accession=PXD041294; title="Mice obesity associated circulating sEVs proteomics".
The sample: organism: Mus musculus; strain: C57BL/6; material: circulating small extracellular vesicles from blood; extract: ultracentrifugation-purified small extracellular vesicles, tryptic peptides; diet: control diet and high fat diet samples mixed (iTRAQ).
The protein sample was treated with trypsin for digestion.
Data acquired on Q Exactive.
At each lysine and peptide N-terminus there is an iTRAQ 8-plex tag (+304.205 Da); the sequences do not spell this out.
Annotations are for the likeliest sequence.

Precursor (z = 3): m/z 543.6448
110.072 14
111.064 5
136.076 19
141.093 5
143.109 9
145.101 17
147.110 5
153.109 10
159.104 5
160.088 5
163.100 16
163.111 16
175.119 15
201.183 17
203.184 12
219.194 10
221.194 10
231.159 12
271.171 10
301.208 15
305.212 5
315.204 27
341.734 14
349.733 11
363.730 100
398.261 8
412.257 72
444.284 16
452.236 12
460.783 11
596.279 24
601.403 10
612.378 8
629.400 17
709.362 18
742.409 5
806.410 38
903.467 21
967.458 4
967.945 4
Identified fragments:
175.119: y1 +R
596.279: y6
709.362: y7 +I
806.410: y8 +P
903.467: y9 +P
452.236: y9++
231.159: b1++ +R
629.400: b3 +PA
315.204: b3++
363.730: b4++ +P
412.257: b5++ +P
460.783: b6++ +P
271.171: b2-NH3++
612.378: b3-NH3
601.403: a3
136.076: imm(Y)
305.212: whole tag
Best candidate: RPAPPPISGGGYR
Posterior probability: 99%
Modified residues: only the fixed ones | Molecular formula: C66[13C]7H117N22[15N]O19 | Theoretical neutral mass: 1627.9101 Da | Precursor error: +1.5 ppm | Share of listed intensity explained: 64% | Precursor neutral mass: 1627.913 Da | Peptide ends: one end was not made by the enzyme